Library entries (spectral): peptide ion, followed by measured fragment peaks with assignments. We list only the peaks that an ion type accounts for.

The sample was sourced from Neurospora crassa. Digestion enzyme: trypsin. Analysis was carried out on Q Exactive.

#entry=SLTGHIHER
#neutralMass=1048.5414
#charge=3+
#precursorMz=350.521
mz	Abundance	assignment
110.072	72.6	Imm-H
112.088	2.0	Imm-R-NH3
158.093	2.7	y1-NH3
167.093	4.5	internal-GH-CO
173.129	100.0	a2
175.120	32.7	y1
195.089	16.8	internal-GH
201.124	8.6	b2
221.115	1.8	y3²⁺
223.156	16.3	internal-HI-CO
251.151	17.9	internal-HI
278.124	7.4	internal-TGH-H2O
296.136	24.6	internal-TGH
304.163	11.2	y2
308.172	4.3	internal-GHI
346.186	25.1	y5²⁺
374.697	8.2	y6²⁺
424.195	7.4	y3-NH3
425.222	11.9	y7²⁺
441.222	57.3	y3
537.280	1.9	y4-NH3
554.306	48.5	y4
691.359	4.8	y5
$$$$
Assignment confidence: 99%

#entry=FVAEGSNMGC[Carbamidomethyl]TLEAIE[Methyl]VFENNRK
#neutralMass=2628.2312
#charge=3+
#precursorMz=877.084
mz	Abundance	assignment
120.081	100.0	Imm-F
129.103	22.9	y1-H2O
147.114	8.4	y1
173.092	8.1	internal-AE-CO
201.088	14.2	internal-AE
215.140	7.3	internal-TL
219.150	96.9	a2
247.145	50.8	b2
258.109	6.0	internal-AEG
318.182	13.7	b3
531.301	11.7	y4
660.344	13.2	y5
807.414	29.8	y6
906.484	19.8	y7
1049.542	28.0	y8
1162.623	13.1	y9
1233.666	14.1	y10
1362.705	13.9	y11
$$$$
Assignment confidence: 90%